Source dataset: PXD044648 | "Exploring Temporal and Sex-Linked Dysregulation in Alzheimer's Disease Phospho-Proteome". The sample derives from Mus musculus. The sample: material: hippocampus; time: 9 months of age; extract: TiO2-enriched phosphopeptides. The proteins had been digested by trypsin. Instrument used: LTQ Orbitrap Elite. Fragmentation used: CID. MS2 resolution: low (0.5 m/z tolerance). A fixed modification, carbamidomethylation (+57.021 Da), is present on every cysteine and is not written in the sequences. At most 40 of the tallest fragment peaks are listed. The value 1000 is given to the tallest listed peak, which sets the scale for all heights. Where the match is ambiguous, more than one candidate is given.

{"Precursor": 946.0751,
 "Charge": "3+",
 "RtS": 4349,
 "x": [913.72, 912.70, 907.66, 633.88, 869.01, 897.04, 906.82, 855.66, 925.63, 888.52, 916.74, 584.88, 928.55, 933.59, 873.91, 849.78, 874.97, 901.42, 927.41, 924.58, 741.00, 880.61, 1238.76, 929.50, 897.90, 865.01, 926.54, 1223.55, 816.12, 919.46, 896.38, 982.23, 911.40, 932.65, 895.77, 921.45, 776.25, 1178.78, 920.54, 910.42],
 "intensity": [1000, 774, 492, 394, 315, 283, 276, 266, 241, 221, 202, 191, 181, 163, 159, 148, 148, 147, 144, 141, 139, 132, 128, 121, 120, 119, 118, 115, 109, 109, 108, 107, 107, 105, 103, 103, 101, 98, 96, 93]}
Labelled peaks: 633.88 y11++ | 741.00 y13++ | 776.25 b8-H3PO4 or y14++ | 869.01 y16++ | 912.70 b18++ | 913.72 prec-H3PO4+++ | 925.63 y17++ | 982.23 y18++
Candidate sequences:
#1 S(+79.97)SSCGDAELLGQATLPVGS(+79.97)PSRPM(+15.99)SR	very low
#2 SS(+79.97)SCGDAELLGQATLPVGS(+79.97)PSRPM(+15.99)SR	very low
#3 SSS(+79.97)CGDAELLGQATLPVGS(+79.97)PSRPM(+15.99)SR	very low
#4 S(+79.97)SSCGDAELLGQATLPVGSPSRPM(+15.99)S(+79.97)R	very low
Too few site-determining ions to place the modification firmly.
Precursor neutral mass: 2835.203 Da